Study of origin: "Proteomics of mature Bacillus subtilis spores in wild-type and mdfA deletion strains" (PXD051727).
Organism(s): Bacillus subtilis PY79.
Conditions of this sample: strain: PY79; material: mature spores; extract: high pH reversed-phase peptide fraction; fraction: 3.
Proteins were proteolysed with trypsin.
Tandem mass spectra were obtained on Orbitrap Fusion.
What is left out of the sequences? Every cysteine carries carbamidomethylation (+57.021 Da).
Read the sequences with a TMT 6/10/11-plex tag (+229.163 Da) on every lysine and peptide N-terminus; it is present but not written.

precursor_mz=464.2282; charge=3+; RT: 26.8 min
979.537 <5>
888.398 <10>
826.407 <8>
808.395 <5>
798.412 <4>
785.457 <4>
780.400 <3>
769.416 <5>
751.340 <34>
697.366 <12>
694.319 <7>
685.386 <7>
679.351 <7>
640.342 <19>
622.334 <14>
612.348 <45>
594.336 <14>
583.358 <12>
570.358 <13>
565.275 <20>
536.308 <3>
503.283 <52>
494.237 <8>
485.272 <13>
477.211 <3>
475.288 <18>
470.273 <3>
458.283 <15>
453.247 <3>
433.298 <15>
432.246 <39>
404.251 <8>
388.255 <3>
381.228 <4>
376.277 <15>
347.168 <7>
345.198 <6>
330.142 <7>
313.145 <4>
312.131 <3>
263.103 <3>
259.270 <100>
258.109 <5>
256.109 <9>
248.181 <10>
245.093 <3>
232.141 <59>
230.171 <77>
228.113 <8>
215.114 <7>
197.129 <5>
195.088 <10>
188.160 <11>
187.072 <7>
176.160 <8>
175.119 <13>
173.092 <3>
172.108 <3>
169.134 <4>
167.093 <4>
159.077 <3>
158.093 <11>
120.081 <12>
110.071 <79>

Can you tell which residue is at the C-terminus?
Arginine, written R.

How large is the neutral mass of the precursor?
Multiplying (m/z − 1.00728) by 3 gives a neutral mass of 1389.663 Da.

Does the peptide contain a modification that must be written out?
Yes, the peptide bears oxidation on W1.

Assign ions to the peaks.
y1 +R: 175.119
y2 +G: 232.141
y3 +D: 347.168
y4 +F: 494.237
y5 +A: 565.275
y6 +E: 694.319
y7 +G: 751.340
y8 +H: 888.398
b1 +W(+15.99): 432.246
b2 +A: 503.283
b3 +H: 640.342
b4 +G: 697.366
b5 +E: 826.407
y1-17: 158.093
y2-17: 215.114
y3-17: 330.142
y4-17: 477.211
b2-18: 485.272
b3-18: 622.334
b4-18: 679.351
b5-18: 808.395
a1: 404.251
a2: 475.288
a3: 612.348
a5: 798.412
internal GE-28: 159.077
internal HG-28: 167.093
internal GE: 187.072
internal HG: 195.088
internal GEA: 258.109
internal FD: 263.103
H immonium: 110.071
F immonium: 120.081
whole tag: 230.171

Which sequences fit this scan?
W(+15.99)AHGEAFDGR
Match confidence: 0.90

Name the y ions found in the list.
y1, y2, y3, y4, y5, y6, y7 and y8.

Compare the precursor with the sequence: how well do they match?
The m/z should be 464.2282 in theory, so the error is -0.1 ppm.